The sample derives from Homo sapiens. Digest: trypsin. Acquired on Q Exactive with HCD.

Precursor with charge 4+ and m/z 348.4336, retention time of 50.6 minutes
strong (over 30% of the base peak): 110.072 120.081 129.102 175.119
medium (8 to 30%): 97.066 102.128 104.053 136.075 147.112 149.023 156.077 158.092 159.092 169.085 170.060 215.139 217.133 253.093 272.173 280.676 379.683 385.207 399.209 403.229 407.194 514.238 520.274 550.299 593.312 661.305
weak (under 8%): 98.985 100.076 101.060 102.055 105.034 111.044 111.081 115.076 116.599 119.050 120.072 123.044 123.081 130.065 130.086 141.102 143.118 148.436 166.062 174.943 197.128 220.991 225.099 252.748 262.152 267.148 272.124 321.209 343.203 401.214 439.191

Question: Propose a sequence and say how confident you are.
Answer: YKDILPFDHSR
Chance of being right: 99%

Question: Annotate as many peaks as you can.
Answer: y1 at 175.119, y2 at 262.152, y3 at 399.209, y4 at 514.238, y5 at 661.305, y6 2+ at 379.683, b3 at 407.194, b4 at 520.274, y1-NH3 at 158.092, HS internal at 225.099, DH internal at 253.093, imm H at 110.072, imm F at 120.081, imm Y at 136.075

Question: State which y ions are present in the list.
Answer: y1, y2, y3, y4, y5 and y6.

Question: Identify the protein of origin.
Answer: Tyrosine-protein phosphatase non-receptor type 12 (PTPN12, Q05209), residues 64 to 74.

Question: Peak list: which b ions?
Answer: b3 and b4.